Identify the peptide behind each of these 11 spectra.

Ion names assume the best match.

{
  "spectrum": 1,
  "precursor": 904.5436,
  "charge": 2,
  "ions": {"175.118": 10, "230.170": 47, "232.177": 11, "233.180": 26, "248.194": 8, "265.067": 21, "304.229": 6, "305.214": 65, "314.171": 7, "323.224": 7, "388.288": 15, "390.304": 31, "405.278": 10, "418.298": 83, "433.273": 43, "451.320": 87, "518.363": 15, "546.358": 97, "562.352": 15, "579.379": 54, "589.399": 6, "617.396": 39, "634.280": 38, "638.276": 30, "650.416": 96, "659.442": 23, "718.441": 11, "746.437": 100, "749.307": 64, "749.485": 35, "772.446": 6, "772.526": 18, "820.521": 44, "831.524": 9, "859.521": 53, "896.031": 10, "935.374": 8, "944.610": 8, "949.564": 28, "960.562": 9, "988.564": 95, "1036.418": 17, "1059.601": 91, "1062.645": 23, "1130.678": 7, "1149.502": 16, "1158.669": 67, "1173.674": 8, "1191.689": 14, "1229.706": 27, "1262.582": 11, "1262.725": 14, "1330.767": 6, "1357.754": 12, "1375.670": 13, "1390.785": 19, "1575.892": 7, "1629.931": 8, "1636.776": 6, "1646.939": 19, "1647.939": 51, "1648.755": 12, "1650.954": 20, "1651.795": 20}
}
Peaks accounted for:
y1: 451.320
y2: 579.379
y3: 650.416
y4: 749.485
y5: 820.521
y6: 949.564
y7: 1062.645
y8: 1191.689
y9: 1262.725
y10: 1390.785
b1: 418.298
b2: 546.358
b3: 617.396
b4: 746.437
b5: 859.521
b6: 988.564
b7: 1059.601
b8: 1158.669
b9: 1229.706
b10: 1357.754
y2-NH3: 562.352
y8-H2O: 1173.674
a1: 390.304
a2: 518.363
a3: 589.399
a4: 718.441
a5: 831.524
a6: 960.562
a8: 1130.678
precursor-NH3²⁺: 896.031
int(AEL): 314.171
intact tag: 305.214
Likeliest peptide: (tmtpro)-LQAELEAVAQK(tmtpro)
Certainty: secure
Other candidates: nothing close
Mods: a TMTpro tag on the N-terminus and a TMTpro tag on K11
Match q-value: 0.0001
Protein's organism: Mus musculus

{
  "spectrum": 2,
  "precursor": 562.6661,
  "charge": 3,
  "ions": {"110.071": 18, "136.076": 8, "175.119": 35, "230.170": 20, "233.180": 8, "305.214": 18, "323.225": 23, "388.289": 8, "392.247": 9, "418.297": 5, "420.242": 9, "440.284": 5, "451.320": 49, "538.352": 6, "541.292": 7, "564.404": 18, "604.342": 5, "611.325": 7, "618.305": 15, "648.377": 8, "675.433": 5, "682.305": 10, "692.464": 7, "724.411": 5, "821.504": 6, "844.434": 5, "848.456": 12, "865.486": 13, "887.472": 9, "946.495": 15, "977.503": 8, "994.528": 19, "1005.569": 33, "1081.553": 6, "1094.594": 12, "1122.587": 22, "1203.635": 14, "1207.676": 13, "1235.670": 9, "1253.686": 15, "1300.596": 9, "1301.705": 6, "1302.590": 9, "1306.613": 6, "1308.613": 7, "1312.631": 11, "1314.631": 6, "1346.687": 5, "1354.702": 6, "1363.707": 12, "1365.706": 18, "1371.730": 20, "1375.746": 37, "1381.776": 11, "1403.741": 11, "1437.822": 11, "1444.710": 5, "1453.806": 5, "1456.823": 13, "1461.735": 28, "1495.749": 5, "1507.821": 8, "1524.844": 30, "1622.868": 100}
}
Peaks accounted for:
y1: 451.320
y2: 564.404
y3: 692.464
y4: 821.504
b5: 865.486
b6: 994.528
b7: 1122.587
b8: 1235.670
y3-NH3: 675.433
b3-NH3: 648.377
b5-NH3: 848.456
b6-NH3: 977.503
a7: 1094.594
a8: 1207.676
intact tag: 305.214
Likeliest peptide: (tmtpro)-FRGAEEQLK(tmtpro)
Certainty: secure
Other candidates: nothing close
Mods: a TMTpro tag on the N-terminus and a TMTpro tag on K9
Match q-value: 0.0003
Protein's organism: Mus musculus

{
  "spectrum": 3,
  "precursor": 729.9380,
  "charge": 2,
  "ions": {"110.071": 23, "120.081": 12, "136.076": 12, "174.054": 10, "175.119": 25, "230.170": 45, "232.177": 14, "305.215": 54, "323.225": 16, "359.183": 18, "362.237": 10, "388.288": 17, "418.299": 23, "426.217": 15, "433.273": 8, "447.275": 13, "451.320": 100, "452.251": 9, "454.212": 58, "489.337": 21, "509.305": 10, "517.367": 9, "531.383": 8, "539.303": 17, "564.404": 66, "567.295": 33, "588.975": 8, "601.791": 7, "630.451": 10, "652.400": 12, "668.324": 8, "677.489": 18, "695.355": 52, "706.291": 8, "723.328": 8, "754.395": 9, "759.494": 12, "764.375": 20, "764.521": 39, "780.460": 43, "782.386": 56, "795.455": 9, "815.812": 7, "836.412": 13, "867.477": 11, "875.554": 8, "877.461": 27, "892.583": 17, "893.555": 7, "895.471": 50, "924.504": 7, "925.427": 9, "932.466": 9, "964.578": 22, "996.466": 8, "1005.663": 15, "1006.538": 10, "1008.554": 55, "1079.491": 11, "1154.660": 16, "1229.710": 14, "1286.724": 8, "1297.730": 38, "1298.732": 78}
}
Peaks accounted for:
y1: 451.320
y2: 564.404
y3: 677.489
y4: 764.521
y5: 892.583
y6: 1005.663
b1: 454.212
b2: 567.295
b3: 695.355
b4: 782.386
b5: 895.471
b6: 1008.554
y5-NH3: 875.554
b4-H2O: 764.375
b5-H2O: 877.461
a1: 426.217
a2: 539.303
a4: 754.395
a5: 867.477
intact tag: 305.215
Likeliest peptide: [+304.2071]-C[+45.9877]IQSILK[+304.2071]
Certainty: probable
Other candidates: nothing close
Protein's organism: Mus musculus

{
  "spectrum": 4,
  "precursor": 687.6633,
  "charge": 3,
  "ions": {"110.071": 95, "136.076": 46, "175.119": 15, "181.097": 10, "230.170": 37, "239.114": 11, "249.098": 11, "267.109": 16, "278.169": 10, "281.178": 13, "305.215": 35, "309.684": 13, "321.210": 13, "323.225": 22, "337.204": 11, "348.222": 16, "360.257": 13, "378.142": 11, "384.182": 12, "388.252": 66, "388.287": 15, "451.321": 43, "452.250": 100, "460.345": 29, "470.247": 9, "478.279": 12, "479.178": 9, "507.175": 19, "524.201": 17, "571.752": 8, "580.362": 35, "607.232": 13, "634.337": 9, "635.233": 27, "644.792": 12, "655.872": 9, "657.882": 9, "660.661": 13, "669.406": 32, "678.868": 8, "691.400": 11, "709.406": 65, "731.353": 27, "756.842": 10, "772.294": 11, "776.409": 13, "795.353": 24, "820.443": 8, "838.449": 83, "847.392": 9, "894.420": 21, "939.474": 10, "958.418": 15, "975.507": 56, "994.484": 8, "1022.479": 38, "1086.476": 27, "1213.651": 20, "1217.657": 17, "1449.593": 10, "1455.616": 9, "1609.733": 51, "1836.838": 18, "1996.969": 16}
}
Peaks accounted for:
y1: 451.321
y2: 580.362
y3: 709.406
y4: 838.449
y5: 975.507
y9²⁺: 756.842
y10: 1609.733
b1: 452.250
b4: 795.353
b5: 958.418
b6: 1086.476
y3-H2O: 691.400
y4-H2O: 820.443
b4-CH4SO: 731.353
b5-CH4SO: 894.420
b6-CH4SO: 1022.479
int(HE-CO): 239.114
int(HE-H2O): 249.098
int(HE): 267.109
int(PPC[+45.9877]Y): 507.175
int(PPC[+45.9877]YQ): 635.233
int(PPC[+45.9877]YQH): 772.294
imm H: 110.071
imm Y: 136.076
intact tag: 305.215
Likeliest peptide: [+304.2071]-M[+15.9949]PPC[+45.9877]YQHEEEK[+304.2071]
Certainty: probable
Other candidates: nothing close
Protein's organism: Mus musculus

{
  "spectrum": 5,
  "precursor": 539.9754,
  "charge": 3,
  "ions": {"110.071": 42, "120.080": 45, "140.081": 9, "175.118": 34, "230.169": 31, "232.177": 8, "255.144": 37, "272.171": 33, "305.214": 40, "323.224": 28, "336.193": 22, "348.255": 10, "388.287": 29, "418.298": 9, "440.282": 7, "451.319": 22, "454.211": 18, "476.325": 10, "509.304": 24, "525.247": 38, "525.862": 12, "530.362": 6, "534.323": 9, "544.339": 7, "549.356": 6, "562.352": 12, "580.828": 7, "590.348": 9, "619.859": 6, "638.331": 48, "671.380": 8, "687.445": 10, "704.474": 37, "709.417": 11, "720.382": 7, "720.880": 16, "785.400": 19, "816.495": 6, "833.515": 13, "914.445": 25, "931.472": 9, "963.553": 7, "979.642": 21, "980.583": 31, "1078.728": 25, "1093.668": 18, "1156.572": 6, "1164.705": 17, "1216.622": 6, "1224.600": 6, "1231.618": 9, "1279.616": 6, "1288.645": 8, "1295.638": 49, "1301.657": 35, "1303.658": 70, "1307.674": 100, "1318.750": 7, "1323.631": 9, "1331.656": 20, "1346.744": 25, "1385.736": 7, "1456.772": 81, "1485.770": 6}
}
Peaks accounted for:
y1: 175.118
y2: 272.171
y3: 704.474
y4: 833.515
y5: 980.583
y6: 1093.668
y7: 1164.705
b1: 454.211
b2: 525.247
b3: 638.331
b4: 785.400
b5: 914.445
b6: 1346.744
y2-NH3: 255.144
y3-NH3: 687.445
y4-NH3: 816.495
y5-NH3: 963.553
a6: 1318.750
int(FEK[+304.2071]): 709.417
imm F: 120.080
intact tag: 305.214
Likeliest peptide: [+304.2071]-C[+45.9877]ALFEK[+304.2071]PR
Certainty: probable
Other candidates: nothing close
Protein's organism: Mus musculus

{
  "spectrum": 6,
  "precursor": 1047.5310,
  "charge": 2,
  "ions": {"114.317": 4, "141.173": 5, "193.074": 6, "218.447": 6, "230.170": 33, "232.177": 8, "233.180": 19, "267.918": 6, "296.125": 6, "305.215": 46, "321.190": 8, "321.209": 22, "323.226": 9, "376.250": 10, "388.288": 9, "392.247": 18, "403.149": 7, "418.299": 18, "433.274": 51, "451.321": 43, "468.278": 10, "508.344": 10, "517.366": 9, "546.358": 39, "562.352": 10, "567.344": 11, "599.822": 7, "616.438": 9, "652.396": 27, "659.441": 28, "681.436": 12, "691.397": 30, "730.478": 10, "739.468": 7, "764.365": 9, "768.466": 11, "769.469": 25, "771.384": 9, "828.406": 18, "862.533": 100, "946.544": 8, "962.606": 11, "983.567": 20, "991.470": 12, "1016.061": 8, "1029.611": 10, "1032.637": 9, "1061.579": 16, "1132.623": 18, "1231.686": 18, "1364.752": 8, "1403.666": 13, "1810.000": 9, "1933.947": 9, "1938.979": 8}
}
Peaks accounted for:
y1: 451.321
y2: 508.344
y5: 771.384
y6: 828.406
y7: 991.470
y11: 1403.666
b1: 392.247
b3: 562.352
b4: 691.397
intact tag: 305.215
Likeliest peptide: [+304.2071]-SIGEPDSLYGC[+45.9877]GGGK[+304.2071]
Certainty: probable
Other candidates: nothing close
Protein's organism: Mus musculus

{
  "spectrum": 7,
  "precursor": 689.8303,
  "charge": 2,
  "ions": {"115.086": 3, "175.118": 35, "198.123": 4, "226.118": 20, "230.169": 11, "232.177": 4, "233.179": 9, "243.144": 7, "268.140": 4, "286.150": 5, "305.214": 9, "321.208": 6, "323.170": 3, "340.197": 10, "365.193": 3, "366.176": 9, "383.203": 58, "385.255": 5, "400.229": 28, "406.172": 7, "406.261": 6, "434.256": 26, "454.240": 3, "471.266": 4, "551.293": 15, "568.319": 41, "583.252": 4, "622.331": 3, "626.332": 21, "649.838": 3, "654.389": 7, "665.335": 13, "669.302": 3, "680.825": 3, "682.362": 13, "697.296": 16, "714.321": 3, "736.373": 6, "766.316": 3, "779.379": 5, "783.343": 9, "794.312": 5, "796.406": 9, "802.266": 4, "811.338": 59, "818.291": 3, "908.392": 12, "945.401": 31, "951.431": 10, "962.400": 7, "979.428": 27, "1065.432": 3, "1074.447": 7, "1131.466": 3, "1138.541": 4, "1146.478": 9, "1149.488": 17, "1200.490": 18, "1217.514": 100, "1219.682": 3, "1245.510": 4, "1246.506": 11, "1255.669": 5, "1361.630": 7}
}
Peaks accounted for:
y1: 175.118
y3: 400.229
y4: 471.266
y5: 568.319
y6: 682.362
y7: 796.406
y8: 945.401
b1: 434.256
b2: 583.252
b3: 697.296
b4: 811.338
b5: 908.392
b6: 979.428
y2-NH3: 286.150
y3-NH3: 383.203
y4-NH3: 454.240
y5-NH3: 551.293
y6-NH3: 665.335
y7-NH3: 779.379
b4-NH3: 794.312
b6-NH3: 962.400
a1: 406.261
a3: 669.302
a4: 783.343
a6: 951.431
precursor-H2O²⁺: 680.825
int(PQ-CO): 198.123
int(PQ): 226.118
intact tag: 305.214
Likeliest peptide: [+304.2071]-EC[+45.9877]NNPAPQR
Certainty: probable
Other candidates: nothing close
Protein's organism: Mus musculus

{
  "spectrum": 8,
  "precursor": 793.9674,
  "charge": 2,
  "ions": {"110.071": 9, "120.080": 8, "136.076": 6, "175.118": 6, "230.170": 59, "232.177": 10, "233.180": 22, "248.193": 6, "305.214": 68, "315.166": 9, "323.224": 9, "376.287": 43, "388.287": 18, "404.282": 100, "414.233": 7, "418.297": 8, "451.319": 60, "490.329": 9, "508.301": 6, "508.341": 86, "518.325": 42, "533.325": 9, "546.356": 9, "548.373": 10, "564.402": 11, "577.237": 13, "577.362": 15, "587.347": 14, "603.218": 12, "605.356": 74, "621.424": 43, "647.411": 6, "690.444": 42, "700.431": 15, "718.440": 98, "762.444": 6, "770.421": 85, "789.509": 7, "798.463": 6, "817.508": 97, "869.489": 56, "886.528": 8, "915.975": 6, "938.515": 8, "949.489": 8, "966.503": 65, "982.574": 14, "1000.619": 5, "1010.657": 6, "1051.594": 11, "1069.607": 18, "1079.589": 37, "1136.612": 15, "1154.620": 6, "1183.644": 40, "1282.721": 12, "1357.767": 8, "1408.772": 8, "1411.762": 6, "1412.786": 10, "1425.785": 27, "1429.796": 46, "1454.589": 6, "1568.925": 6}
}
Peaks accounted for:
y1: 451.319
y2: 508.341
y3: 621.424
y4: 770.421
y5: 869.489
y6: 982.574
y7: 1069.607
y8: 1183.644
b1: 404.282
b2: 518.325
b3: 605.356
b4: 718.440
b5: 817.508
b6: 966.503
b7: 1079.589
b8: 1136.612
y7-H2O: 1051.594
b3-H2O: 587.347
b4-H2O: 700.431
a1: 376.287
a2: 490.329
a3: 577.362
a4: 690.444
a5: 789.509
a6: 938.515
int(NSL): 315.166
int(NSLV): 414.233
intact tag: 305.214
Likeliest peptide: [+304.2071]-VNSLVC[+45.9877]LGK[+304.2071]
Certainty: probable
Other candidates: nothing close
Protein's organism: Mus musculus

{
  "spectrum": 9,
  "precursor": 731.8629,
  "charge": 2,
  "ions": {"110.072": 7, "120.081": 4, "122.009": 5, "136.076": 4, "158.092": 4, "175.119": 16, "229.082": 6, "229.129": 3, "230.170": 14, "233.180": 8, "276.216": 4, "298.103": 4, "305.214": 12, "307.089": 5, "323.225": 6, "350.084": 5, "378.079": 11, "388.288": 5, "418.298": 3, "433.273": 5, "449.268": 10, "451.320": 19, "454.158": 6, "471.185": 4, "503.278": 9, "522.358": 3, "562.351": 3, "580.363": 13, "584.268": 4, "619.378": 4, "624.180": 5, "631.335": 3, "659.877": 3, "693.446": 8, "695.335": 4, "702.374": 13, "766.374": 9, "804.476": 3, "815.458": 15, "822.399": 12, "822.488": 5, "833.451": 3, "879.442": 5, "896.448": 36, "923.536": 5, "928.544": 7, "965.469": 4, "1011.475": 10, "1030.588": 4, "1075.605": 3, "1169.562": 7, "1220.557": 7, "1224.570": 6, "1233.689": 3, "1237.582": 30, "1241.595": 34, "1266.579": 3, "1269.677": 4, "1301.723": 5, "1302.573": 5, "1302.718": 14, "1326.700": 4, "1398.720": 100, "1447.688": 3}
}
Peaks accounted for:
y1: 175.119
y3: 471.185
y4: 584.268
y7: 896.448
y8: 1011.475
b3: 695.335
b4: 766.374
y1-NH3: 158.092
y2-NH3: 307.089
y3-NH3: 454.158
b2-CH4SO: 503.278
b3-CH4SO: 631.335
b4-CH4SO: 702.374
b5-CH4SO: 815.458
b6-CH4SO: 928.544
b7-CH4SO: 1075.605
imm F: 120.081
intact tag: 305.214
Likeliest peptide: [+304.2071]-M[+15.9949]DQAIIFC[+45.9877]R
Certainty: probable
Other candidates: nothing close
Protein's organism: Mus musculus

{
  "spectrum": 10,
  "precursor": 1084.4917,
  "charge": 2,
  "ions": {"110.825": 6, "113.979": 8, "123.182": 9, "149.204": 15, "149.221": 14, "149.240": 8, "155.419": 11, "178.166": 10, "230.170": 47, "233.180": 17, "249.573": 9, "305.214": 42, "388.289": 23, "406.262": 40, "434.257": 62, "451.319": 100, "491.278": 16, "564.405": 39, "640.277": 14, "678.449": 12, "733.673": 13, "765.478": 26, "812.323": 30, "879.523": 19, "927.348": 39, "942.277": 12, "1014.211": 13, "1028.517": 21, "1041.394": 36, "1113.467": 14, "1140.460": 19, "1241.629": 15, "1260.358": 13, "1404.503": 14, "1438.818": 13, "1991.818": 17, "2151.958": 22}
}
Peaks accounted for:
y1: 451.319
y2: 564.405
y3: 678.449
y4: 765.478
y5: 879.523
y6: 1028.517
y8: 1241.629
b1: 434.257
b2: 491.278
b3: 640.277
b5: 812.323
b6: 927.348
b7: 1041.394
b8: 1140.460
a1: 406.262
intact tag: 305.214
Likeliest peptide: [+304.2071]-EGC[+45.9877]GDDNVC[+45.9877]NSNLK[+304.2071]
Certainty: probable
Other candidates: nothing close

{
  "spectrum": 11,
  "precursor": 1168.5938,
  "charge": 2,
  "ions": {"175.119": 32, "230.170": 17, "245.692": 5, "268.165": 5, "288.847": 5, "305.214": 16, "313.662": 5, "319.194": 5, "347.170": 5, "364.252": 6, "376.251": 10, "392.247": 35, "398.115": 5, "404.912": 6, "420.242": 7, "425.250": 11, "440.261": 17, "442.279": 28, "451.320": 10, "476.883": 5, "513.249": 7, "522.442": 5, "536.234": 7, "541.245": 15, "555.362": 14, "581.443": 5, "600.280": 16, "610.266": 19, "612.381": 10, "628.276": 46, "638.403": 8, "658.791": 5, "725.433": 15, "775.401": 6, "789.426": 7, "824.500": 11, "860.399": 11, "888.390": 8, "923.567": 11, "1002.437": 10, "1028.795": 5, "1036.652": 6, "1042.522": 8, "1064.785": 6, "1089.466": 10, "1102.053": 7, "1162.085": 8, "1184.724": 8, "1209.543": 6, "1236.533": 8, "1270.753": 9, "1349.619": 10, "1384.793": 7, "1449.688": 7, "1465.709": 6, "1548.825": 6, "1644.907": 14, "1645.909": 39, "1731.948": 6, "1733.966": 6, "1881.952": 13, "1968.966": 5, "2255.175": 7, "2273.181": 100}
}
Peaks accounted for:
y1: 175.119
y4: 442.279
y5: 555.362
y7: 789.426
b1: 392.247
b2: 541.245
b3: 628.276
b5: 888.390
b6: 1002.437
b7: 1089.466
b8: 1236.533
b9: 1349.619
y4-NH3: 425.250
y6-CH4SO: 638.403
y7-CH4SO: 725.433
y8-CH4SO: 824.500
y9-CH4SO: 923.567
y10-CH4SO: 1036.652
y12-CH4SO: 1270.753
y13-CH4SO: 1384.793
y15-CH4SO: 1644.907
y16-CH4SO: 1731.948
b3-H2O: 610.266
a1: 364.252
a2: 513.249
a3: 600.280
a5: 860.399
int(PAV): 268.165
intact tag: 305.214
Likeliest peptide: [+304.2071]-SC[+45.9877]SPYNSFIVVSM[+15.9949]LPAVR
Certainty: probable
Other candidates: nothing close
Protein's organism: Mus musculus

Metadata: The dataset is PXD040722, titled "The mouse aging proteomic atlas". The biological source of the sample is Mus musculus. Digestion protease: trypsin. For these measurements the instrument was Orbitrap Fusion Lumos.